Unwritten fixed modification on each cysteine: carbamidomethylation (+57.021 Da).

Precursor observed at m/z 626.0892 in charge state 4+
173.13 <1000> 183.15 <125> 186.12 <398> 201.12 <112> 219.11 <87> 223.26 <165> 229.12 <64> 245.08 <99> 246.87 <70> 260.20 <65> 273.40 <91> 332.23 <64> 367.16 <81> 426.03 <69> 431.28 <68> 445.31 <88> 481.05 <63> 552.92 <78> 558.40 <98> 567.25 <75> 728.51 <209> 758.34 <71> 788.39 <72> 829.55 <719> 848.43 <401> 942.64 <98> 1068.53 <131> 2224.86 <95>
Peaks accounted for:
332.23: y3 +GKK
445.31: y4 +L
558.40: y5 +L
728.51: y7 +GL
829.55: y8 +T
942.64: y9 +L
1068.53: b10
Candidate peptides:
1. HGWKGSTNSLPACYLTGLLLGKK - very likely
Modifications: only the fixed ones
Chemical formula: C113H181N31O31S
Intensity explained: 30%
Source protein: Large ribosomal subunit protein uL18 (rpl18p, A0A060HR24)
Residues whose order the peaks leave open: H1-L10, P11-Y14, G17-L18, G21-K23

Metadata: The sample derives from Nitrososphaera viennensis EN76. Sample conditions: strain: EN76; material: cells; treatment: copper limitation (TETA chelator); time: 13 days; extract: TRIzol protein extract. Enzymatic digestion was performed using trypsin. MS instrument: Q Exactive Plus. Note that fragments of known charge are reported as if singly charged.